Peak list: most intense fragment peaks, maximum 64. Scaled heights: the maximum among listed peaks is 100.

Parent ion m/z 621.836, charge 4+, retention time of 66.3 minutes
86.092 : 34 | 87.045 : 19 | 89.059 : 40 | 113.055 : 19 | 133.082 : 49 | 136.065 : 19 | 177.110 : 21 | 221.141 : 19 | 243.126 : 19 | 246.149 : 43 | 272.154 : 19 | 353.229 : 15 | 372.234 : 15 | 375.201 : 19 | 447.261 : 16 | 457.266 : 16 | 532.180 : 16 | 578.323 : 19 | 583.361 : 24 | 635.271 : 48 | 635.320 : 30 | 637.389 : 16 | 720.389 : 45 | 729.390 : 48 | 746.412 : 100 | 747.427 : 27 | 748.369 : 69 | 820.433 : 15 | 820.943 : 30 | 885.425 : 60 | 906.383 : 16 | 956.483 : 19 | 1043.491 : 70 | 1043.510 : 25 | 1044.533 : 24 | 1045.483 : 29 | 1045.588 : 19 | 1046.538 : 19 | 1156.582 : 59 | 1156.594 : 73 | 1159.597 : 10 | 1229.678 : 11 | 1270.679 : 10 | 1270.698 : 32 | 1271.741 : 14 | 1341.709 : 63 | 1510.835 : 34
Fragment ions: y3 = 375.20, y5 = 635.27, y6 = 748.37, y7 = 885.43, y9 = 1043.49, y10 = 1156.58, y13^2 = 720.39, y15^2 = 820.43, b5 = 583.36, b6 = 746.41, b9 = 1045.59, b6-NH3 = 729.39, b14-H2O = 1510.84
Putative peptide: GIK[Carbamidomethyl]LNYVEAVALISAHIMEEAR
Match confidence: speculative, 15%
Alternatives: [Carbamidomethyl]-GIKLNYVEAVALISAHIMEEAR (speculative, 15%)
Positional isomers that this scan does not fully resolve.
Measured neutral mass: 2483.315 Da

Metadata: Experimental condition: organism: Helicobacter pylori. Protease: trypsin.